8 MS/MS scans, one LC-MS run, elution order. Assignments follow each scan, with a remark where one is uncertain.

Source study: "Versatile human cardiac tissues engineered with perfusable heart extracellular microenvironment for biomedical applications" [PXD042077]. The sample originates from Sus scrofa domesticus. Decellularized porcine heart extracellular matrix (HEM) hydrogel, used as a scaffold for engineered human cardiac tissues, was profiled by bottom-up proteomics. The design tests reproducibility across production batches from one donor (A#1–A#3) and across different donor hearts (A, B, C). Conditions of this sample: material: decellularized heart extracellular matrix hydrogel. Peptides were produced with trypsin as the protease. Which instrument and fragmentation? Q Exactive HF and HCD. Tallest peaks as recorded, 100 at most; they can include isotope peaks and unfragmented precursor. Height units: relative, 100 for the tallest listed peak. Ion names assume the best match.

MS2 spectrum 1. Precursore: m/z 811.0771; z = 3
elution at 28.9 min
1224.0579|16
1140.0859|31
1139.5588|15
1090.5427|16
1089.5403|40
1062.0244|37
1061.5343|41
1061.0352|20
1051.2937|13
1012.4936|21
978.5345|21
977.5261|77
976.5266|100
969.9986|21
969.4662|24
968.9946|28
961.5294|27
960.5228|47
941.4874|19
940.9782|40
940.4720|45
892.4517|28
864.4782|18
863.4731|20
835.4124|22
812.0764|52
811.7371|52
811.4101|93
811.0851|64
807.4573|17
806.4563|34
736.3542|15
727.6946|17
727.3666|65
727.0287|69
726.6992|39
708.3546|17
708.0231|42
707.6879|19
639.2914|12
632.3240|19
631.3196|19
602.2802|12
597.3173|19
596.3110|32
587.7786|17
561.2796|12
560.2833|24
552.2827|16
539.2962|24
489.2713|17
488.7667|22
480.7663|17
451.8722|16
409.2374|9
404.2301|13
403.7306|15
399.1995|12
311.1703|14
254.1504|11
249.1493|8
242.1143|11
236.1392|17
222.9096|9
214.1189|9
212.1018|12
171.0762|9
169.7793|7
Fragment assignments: 539.30 [y5] | 596.31 [y6 +G] | 806.46 [y8 +PI] | 403.73 [y8++] | 863.47 [y9 +G] | 960.52 [y10 +P] | 480.77 [y10++] | 835.41 [y18++] | 940.47 [y20++ +PP(ox)] | 968.99 [y21++ +G] | 1012.49 [y22++ +S] | 1061.04 [y23++ +P] | 1089.54 [y24++ +G] | 726.70 [y24+++] | 254.15 [b3 +GPV] | 311.17 [b4 +G] | 552.28 [b7 +PSG] | 560.28 [b13++] | 736.35 [b17++] | 236.14 [b3-H2O] | 631.32 [b8-H2O] | 171.08 [internal P(ox)G] | 242.11 [internal GPS] | 404.23 [y8++ isotope] | 597.32 [y6 isotope] | 727.03 [y24+++ isotope] | 727.37 [y24+++ 2nd isotope] | 727.69 [y24+++ 3rd isotope] | 807.46 [y8 isotope] | 864.48 [y9 isotope] | 940.98 [y20++ isotope] | 941.49 [y20++ 2nd isotope] | 961.53 [y10 isotope] | 1061.53 [y23++ isotope]
Best match: GPVGPSGPP(ox)GKDGASGHPGPIGPP(ox)GPR, 30%

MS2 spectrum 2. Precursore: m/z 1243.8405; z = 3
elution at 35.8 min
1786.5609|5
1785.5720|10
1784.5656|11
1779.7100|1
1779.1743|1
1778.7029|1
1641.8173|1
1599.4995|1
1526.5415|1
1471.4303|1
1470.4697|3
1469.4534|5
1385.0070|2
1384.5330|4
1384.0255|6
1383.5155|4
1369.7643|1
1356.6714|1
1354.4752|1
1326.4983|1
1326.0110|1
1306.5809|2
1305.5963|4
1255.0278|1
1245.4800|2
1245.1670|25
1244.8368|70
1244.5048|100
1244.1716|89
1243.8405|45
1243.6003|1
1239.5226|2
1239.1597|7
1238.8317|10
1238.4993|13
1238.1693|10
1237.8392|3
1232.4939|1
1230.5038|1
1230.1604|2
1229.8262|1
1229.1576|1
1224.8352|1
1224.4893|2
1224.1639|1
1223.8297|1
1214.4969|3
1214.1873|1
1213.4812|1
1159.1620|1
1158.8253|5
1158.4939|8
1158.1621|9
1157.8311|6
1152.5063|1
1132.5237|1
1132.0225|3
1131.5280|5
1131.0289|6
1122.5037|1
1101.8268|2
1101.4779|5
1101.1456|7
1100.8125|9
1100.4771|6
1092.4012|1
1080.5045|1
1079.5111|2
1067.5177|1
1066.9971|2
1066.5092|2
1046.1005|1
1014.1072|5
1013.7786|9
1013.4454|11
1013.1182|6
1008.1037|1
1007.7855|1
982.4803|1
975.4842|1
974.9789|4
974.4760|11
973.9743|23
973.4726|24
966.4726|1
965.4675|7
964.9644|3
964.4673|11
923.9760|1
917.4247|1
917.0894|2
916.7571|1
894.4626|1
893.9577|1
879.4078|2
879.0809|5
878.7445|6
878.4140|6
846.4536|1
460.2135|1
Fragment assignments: 964.47 [y8] | 1079.51 [y9 +D] | 1305.60 [y11 +PE] | 973.47 [y16++] | 1066.51 [y18++ +AD] | 1131.03 [y19++ +E] | 1157.83 [y29+++] | 1469.45 [b12] | 1784.57 [b15 +EAD] | 1326.01 [b22++] | 1383.52 [b23++ +D] | 1122.50 [y19-NH3++] | 1237.84 [precursor-H2O+++] | 1238.17 [precursor-NH3+++] | 1243.84 [precursor+++] | 965.47 [y8 isotope] | 966.47 [y8 2nd isotope] | 973.97 [y16++ isotope] | 974.48 [y16++ 2nd isotope] | 974.98 [y16++ 3rd isotope] | 1131.53 [y19++ isotope] | 1132.02 [y19++ 2nd isotope] | 1132.52 [y19++ 3rd isotope] | 1158.16 [y29+++ isotope] | 1158.49 [y29+++ 2nd isotope] | 1158.83 [y29+++ 3rd isotope] | 1238.50 [precursor-NH3+++ isotope] | 1238.83 [precursor-NH3+++ 2nd isotope] | 1239.16 [precursor-NH3+++ 3rd isotope] | 1244.17 [precursor+++ isotope] | 1244.50 [precursor+++ 2nd isotope] | 1244.84 [precursor+++ 3rd isotope] | 1384.03 [b23++ isotope] | 1384.53 [b23++ 2nd isotope] | 1785.57 [b15 isotope] | 1786.56 [b15 2nd isotope]
Best match: C(pyrocam)DGDFDC(cam)EDRTDEADC(cam)PVKRPEDVC(cam)GPTQFR, 40%

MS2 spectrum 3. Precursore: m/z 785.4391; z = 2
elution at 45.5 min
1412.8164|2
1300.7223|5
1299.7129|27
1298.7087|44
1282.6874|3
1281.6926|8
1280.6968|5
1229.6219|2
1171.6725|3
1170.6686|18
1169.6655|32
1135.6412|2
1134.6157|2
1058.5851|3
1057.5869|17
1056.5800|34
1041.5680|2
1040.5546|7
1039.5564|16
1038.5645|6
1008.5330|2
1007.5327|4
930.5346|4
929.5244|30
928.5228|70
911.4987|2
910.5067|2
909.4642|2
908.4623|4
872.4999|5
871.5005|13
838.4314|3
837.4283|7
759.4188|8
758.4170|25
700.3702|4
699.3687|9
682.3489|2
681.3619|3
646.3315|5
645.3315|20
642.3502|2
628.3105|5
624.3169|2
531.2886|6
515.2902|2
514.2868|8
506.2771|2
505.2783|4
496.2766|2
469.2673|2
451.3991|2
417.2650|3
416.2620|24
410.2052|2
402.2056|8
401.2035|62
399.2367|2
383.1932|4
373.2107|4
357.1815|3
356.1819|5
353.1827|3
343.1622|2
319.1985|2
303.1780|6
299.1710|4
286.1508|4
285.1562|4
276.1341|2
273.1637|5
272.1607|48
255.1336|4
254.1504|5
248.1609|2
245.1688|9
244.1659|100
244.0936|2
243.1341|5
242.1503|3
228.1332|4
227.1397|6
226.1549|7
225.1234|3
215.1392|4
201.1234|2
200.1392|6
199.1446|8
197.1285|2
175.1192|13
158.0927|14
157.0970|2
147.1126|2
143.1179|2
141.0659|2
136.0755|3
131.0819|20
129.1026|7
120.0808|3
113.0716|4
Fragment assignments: 175.12 [y1 +R] | 303.18 [y2 +Q] | 416.26 [y3 +L] | 531.29 [y4 +D] | 645.33 [y5 +N] | 758.42 [y6 +I] | 871.50 [y7 +L] | 928.52 [y8 +G] | 1056.58 [y9 +Q] | 1169.67 [y10 +L] | 1298.71 [y11 +E] | 272.16 [b2 +(cam)-TL] | 401.20 [b3 +E] | 514.29 [b4 +L] | 642.35 [b5 +Q] | 699.37 [b6 +G] | 158.09 [y1-NH3] | 286.15 [y2-NH3] | 399.24 [y3-NH3] | 628.31 [y5-NH3] | 910.51 [y8-H2O] | 911.50 [y8-NH3] | 1038.56 [y9-H2O] | 1039.56 [y9-NH3] | 1280.70 [y11-H2O] | 1281.69 [y11-NH3] | 254.15 [b2-H2O] | 383.19 [b3-H2O] | 496.28 [b4-H2O] | 681.36 [b6-H2O] | 131.08 [a1] | 244.17 [a2] | 373.21 [a3] | 200.14 [internal IN-CO] | 215.14 [internal LE-CO] | 225.12 [internal LE-H2O] | 228.13 [internal IN] | 242.15 [internal LQ] | 243.13 [internal LE] | 299.17 [internal LQG] | 343.16 [internal IND] | 245.17 [a2 isotope] | 273.16 [b2 isotope] | 402.21 [b3 isotope] | 417.27 [y3 isotope] | 515.29 [b4 isotope] | 646.33 [y5 isotope] | 700.37 [b6 isotope] | 759.42 [y6 isotope] | 872.50 [y7 isotope] | 929.52 [y8 isotope] | 930.53 [y8 2nd isotope] | 1040.55 [y9-NH3 isotope] | 1057.59 [y9 isotope] | 1058.59 [y9 2nd isotope] | 1170.67 [y10 isotope] | 1171.67 [y10 2nd isotope] | 1282.69 [y11-NH3 isotope] | 1299.71 [y11 isotope] | 1300.72 [y11 2nd isotope]
Best match: (cam)-TLELQGLINDLQR, 50%

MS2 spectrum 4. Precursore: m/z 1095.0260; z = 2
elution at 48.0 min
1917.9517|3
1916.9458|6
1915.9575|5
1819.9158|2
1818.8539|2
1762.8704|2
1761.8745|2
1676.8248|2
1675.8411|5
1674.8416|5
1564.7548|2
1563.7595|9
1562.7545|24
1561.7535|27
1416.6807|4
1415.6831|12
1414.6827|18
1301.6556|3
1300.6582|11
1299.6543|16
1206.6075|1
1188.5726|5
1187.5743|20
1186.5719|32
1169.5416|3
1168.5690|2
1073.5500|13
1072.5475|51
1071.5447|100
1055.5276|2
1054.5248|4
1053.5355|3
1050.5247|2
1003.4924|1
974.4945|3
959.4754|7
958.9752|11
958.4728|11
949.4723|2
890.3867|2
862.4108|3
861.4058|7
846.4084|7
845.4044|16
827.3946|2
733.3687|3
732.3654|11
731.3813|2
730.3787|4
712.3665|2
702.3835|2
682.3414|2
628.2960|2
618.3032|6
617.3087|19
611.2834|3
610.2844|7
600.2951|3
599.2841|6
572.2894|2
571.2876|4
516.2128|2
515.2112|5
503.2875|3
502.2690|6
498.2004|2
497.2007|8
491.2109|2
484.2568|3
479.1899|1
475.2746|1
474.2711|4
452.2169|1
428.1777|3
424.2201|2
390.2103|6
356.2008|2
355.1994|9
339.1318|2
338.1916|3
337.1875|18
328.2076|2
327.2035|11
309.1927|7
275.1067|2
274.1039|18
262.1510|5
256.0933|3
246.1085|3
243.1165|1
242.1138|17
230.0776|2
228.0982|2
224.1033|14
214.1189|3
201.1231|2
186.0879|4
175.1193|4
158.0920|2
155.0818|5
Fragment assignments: 175.12 [y1 +R] | 262.15 [y2 +S] | 390.21 [y3 +Q] | 732.37 [y6 +DNI] | 861.41 [y7 +E] | 974.49 [y8 +L] | 1071.54 [y9 +P] | 1186.57 [y10 +D] | 1299.65 [y11 +I] | 1414.68 [y12 +D] | 1561.75 [y13 +F] | 1674.84 [y14 +I] | 1761.87 [y15 +S] | 1915.96 [y17 +PG] | 958.47 [y17++] | 274.10 [b2 +(cam)-TD] | 428.18 [b4 +PG] | 515.21 [b5 +S] | 628.30 [b6 +I] | 890.39 [b8 +FD] | 158.09 [y1-NH3] | 1053.54 [y9-H2O] | 1054.52 [y9-NH3] | 1168.57 [y10-H2O] | 1169.54 [y10-NH3] | 949.47 [y17-H2O++] | 256.09 [b2-H2O] | 497.20 [b5-H2O] | 610.28 [b6-H2O] | 246.11 [a2] | 155.08 [internal PG] | 201.12 [internal SI] | 224.10 [internal PGS-H2O] | 230.08 [internal DN] | 242.11 [internal PGS] | 355.20 [internal PGSI] | 491.21 [internal FDID] | 502.27 [internal PGSIF] | 682.34 [internal PLEDNI] | 243.12 [internal PGS isotope] | 275.11 [b2 isotope] | 356.20 [internal PGSI isotope] | 498.20 [b5-H2O isotope] | 516.21 [b5 isotope] | 611.28 [b6-H2O isotope] | 733.37 [y6 isotope] | 862.41 [y7 isotope] | 958.98 [y17++ isotope] | 959.48 [y17++ 2nd isotope] | 1055.53 [y9-NH3 isotope] | 1072.55 [y9 isotope] | 1073.55 [y9 2nd isotope] | 1187.57 [y10 isotope] | 1188.57 [y10 2nd isotope] | 1300.66 [y11 isotope] | 1301.66 [y11 2nd isotope] | 1415.68 [y12 isotope] | 1416.68 [y12 2nd isotope] | 1562.75 [y13 isotope] | 1563.76 [y13 2nd isotope] | 1564.75 [y13 3rd isotope] | 1675.84 [y14 isotope] | 1762.87 [y15 isotope] | 1916.95 [y17 isotope] | 1917.95 [y17 2nd isotope]
Best match: (cam)-TDPGSIFDIDPLEDNIQSR, 60% / TD(cam)PGSIFDIDPLEDNIQSR, 10%
These differ only in where the modification sits.

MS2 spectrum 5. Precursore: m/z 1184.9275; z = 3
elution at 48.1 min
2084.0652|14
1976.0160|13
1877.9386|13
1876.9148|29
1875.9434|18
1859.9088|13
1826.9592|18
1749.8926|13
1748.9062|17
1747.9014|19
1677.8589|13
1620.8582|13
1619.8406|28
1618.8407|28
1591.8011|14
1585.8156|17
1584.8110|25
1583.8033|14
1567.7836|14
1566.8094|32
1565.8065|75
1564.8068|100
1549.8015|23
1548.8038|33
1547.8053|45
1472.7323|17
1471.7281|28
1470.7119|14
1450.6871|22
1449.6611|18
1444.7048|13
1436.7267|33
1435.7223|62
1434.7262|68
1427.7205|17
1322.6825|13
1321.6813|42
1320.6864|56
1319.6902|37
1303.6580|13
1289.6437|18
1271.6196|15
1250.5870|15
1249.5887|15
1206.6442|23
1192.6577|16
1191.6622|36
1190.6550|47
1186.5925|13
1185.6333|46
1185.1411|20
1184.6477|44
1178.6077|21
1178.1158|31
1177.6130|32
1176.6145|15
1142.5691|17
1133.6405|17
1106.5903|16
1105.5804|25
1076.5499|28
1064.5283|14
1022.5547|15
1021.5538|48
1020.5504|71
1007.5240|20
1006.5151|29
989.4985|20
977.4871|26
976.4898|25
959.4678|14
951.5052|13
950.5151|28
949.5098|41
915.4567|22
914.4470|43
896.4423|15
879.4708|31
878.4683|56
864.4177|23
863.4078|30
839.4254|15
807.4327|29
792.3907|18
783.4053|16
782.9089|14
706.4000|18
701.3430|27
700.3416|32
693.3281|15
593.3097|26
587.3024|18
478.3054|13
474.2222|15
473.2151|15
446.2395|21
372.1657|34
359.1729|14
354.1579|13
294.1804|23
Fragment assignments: 446.24 [y4] | 593.31 [y5 +F] | 706.40 [y6 +I] | 807.43 [y7 +T] | 878.47 [y8 +A] | 949.51 [y9 +A] | 1020.55 [y10 +A] | 1133.64 [y11 +I] | 1190.66 [y12 +G] | 1319.69 [y13 +E] | 1434.73 [y14 +D] | 1547.81 [y15 +I] | 1618.84 [y16 +A] | 1747.90 [y17 +E] | 1875.94 [y18 +Q] | 372.17 [b3 +AYH] | 473.22 [b4 +T] | 700.34 [b6 +NL] | 863.41 [b7 +Y] | 976.49 [b8 +L] | 1249.59 [b11 +SAD] | 1449.66 [b13 +AE] | 354.16 [b3-H2O] | 959.47 [b8-NH3] | 1471.73 [b28-NH3++] | 701.34 [b6 isotope] | 864.42 [b7 isotope] | 879.47 [y8 isotope] | 950.52 [y9 isotope] | 977.49 [b8 isotope] | 1021.55 [y10 isotope] | 1022.55 [y10 2nd isotope] | 1191.66 [y12 isotope] | 1192.66 [y12 2nd isotope] | 1250.59 [b11 isotope] | 1320.69 [y13 isotope] | 1321.68 [y13 2nd isotope] | 1322.68 [y13 3rd isotope] | 1435.72 [y14 isotope] | 1436.73 [y14 2nd isotope] | 1548.80 [y15 isotope] | 1549.80 [y15 2nd isotope] | 1619.84 [y16 isotope] | 1748.91 [y17 isotope]
Best match: AYHTNLYLSADAEKVQEAIDEGIAAATIFSPSR as its M+1 isotope, 90%
Mods: none

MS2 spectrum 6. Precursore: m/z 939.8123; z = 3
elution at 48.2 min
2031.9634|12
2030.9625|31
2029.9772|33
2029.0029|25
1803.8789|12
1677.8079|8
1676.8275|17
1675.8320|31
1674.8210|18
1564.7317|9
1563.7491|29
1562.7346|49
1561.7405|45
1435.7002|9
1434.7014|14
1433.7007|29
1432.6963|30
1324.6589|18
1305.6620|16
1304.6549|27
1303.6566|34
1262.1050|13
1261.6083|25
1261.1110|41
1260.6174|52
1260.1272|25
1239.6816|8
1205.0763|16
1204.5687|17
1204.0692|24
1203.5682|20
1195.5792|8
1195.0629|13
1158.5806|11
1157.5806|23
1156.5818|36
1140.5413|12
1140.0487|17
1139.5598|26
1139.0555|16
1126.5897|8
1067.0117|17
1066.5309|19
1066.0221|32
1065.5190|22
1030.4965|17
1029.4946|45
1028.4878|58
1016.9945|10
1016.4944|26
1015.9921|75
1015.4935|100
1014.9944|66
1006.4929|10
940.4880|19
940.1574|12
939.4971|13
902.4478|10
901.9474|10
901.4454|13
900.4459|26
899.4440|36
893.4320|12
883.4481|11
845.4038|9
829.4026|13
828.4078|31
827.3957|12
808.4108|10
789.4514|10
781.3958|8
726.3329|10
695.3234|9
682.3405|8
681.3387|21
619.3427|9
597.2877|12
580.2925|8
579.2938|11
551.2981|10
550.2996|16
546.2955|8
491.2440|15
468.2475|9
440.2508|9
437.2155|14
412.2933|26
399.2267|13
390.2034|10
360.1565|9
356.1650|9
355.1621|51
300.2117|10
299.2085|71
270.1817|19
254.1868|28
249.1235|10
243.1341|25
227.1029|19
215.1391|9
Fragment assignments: 437.22 [y3 +FDR] | 550.30 [y4 +L] | 681.34 [y5 +M] | 828.41 [y6 +F] | 899.44 [y7 +A] | 1028.49 [y8 +E] | 1156.58 [y9 +K] | 1303.66 [y10 +F] | 1432.70 [y11 +E] | 1561.74 [y12 +E] | 1674.82 [y13 +I] | 2029.00 [y16 +PEQ] | 1014.99 [y16++] | 1065.52 [y17++ +T] | 1139.06 [y18++ +F] | 1203.57 [y19++ +E] | 1260.13 [y20++ +I] | 299.21 [b2 +(cam)-IK] | 412.29 [b3 +I] | 789.45 [b6 +EFT] | 1139.56 [y9-NH3] | 893.43 [y14-NH3++] | 1006.49 [y16-NH3++] | 1195.06 [y19-NH3++] | 1126.59 [b9-NH3] | 1239.68 [b10-NH3] | 215.14 [internal IE-CO] | 227.10 [internal PE] | 243.13 [internal IE] | 249.12 [internal FT] | 355.16 [internal PEQ] | 390.20 [internal IEF] | 468.25 [internal PEQI] | 597.29 [internal PEQIE] | 726.33 [internal PEQIEE] | 300.21 [b2 isotope] | 356.17 [internal PEQ isotope] | 551.30 [y4 isotope] | 682.34 [y5 isotope] | 900.45 [y7 isotope] | 901.45 [y7 2nd isotope] | 902.45 [y7 3rd isotope] | 1015.49 [y16++ isotope] | 1015.99 [y16++ 2nd isotope] | 1016.49 [y16++ 3rd isotope] | 1029.49 [y8 isotope] | 1030.50 [y8 2nd isotope] | 1066.02 [y17++ isotope] | 1066.53 [y17++ 2nd isotope] | 1157.58 [y9 isotope] | 1158.58 [y9 2nd isotope] | 1204.07 [y19++ isotope] | 1204.57 [y19++ 2nd isotope] | 1205.08 [y19++ 3rd isotope] | 1304.65 [y10 isotope] | 1305.66 [y10 2nd isotope] | 1433.70 [y11 isotope] | 1434.70 [y11 2nd isotope] | 1435.70 [y11 3rd isotope] | 1562.73 [y12 isotope] | 1563.75 [y12 2nd isotope] | 1675.83 [y13 isotope] | 1676.83 [y13 2nd isotope]
Best match: (cam)-IKIEFTPEQIEEFKEAFMLFDR, 65% / IK(cam)IEFTPEQIEEFKEAFMLFDR, 10%
These differ only in where the modification sits.

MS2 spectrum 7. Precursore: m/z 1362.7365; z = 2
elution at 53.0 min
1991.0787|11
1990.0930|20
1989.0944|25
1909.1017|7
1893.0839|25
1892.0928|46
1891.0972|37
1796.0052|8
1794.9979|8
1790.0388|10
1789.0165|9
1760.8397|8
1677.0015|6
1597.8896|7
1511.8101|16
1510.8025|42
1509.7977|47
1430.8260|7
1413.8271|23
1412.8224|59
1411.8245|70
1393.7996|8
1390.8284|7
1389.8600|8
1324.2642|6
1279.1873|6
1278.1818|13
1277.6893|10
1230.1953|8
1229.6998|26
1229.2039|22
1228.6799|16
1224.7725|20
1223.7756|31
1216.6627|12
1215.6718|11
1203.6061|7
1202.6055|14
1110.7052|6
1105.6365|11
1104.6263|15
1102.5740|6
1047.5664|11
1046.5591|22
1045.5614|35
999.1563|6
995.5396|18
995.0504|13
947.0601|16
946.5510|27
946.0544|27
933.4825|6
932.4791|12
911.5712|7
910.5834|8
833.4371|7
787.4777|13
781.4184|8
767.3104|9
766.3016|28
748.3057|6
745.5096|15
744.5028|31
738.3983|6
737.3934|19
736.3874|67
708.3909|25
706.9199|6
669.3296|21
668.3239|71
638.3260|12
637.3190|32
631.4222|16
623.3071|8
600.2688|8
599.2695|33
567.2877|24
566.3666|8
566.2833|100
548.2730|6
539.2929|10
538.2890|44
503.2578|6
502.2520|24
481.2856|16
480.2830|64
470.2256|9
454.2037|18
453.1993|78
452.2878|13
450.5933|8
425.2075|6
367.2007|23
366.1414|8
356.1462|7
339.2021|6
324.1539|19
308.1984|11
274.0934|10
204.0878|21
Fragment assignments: 502.25 [y4] | 766.30 [y6 +PS(ph)] | 1202.61 [y10] | 1509.80 [y13 +PPI] | 1795.00 [y16 +TAI] | 1989.09 [y18 +PP] | 995.05 [y18++] | 1277.69 [y23++] | 623.31 [b6] | 736.39 [b7 +I] | 833.44 [b8 +P] | 1102.57 [b11 +PTA] | 1215.67 [b12 +I] | 668.32 [y6-H3PO4] | 748.31 [y6-H2O] | 781.42 [y7-H3PO4] | 1104.63 [y10-H3PO4] | 1411.82 [y13-H3PO4] | 1891.10 [y18-H3PO4] | 946.05 [y18-H3PO4++] | 1228.68 [y23-H3PO4++] | 708.39 [a7] | 308.20 [internal IPP] | 324.15 [internal PPE] | 356.15 [internal PEE] | 367.20 [internal PPTA] | 453.20 [internal PPEE] | 480.28 [internal PPTAI] | 566.28 [internal PPEEI] | 631.42 [internal PPIPLL] | 454.20 [internal PPEE isotope] | 481.29 [internal PPTAI isotope] | 503.26 [y4 isotope] | 567.29 [internal PPEEI isotope] | 669.33 [y6-H3PO4 isotope] | 737.39 [b7 isotope] | 738.40 [b7 2nd isotope] | 767.31 [y6 isotope] | 946.55 [y18-H3PO4++ isotope] | 947.06 [y18-H3PO4++ 2nd isotope] | 1105.64 [y10-H3PO4 isotope] | 1203.61 [y10 isotope] | 1278.18 [y23++ isotope] | 1412.82 [y13-H3PO4 isotope] | 1413.83 [y13-H3PO4 2nd isotope] | 1510.80 [y13 isotope] | 1511.81 [y13 2nd isotope] | 1796.01 [y16 isotope] | 1892.09 [y18-H3PO4 isotope] | 1893.08 [y18-H3PO4 2nd isotope] | 1990.09 [y18 isotope]
Best match: AVPPEEIPPTAIPPIPLLLPS(ph)PEEK, 90%
Mods: phosphorylation on S21
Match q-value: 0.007

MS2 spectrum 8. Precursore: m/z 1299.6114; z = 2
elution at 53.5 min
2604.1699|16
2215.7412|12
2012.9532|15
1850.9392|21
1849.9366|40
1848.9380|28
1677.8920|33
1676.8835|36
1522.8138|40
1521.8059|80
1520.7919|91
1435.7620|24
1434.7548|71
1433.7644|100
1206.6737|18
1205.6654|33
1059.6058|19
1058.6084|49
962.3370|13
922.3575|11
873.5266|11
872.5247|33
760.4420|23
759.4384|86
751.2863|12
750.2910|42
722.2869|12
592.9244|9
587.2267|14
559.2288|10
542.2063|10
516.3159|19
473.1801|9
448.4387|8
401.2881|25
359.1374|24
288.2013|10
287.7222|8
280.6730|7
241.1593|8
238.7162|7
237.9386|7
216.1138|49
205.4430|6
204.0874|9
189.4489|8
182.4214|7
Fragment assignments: 288.20 [y2 +LR] | 401.29 [y3 +I] | 516.32 [y4 +D] | 759.44 [y7 +GSV] | 872.52 [y8 +I] | 1058.61 [y9 +W] | 1205.67 [y10 +F] | 1433.76 [y12 +PM] | 1520.79 [y13 +S] | 1676.88 [y15 +GV] | 1848.94 [y17 +GD] | 359.14 [b2 +(cam)-WD] | 473.18 [b3 +N] | 587.23 [b4 +N] | 750.29 [b5 +Y] | 962.34 [b8-NH3] | 216.11 [a1] | 559.23 [a4] | 722.29 [a5] | 760.44 [y7 isotope] | 873.53 [y8 isotope] | 1059.61 [y9 isotope] | 1206.67 [y10 isotope] | 1521.81 [y13 isotope] | 1522.81 [y13 2nd isotope] | 1677.89 [y15 isotope] | 1849.94 [y17 isotope] | 1850.94 [y17 2nd isotope]
Best match: (cam)-WDNNYGDGVSPMFWIGSVDILR, 75%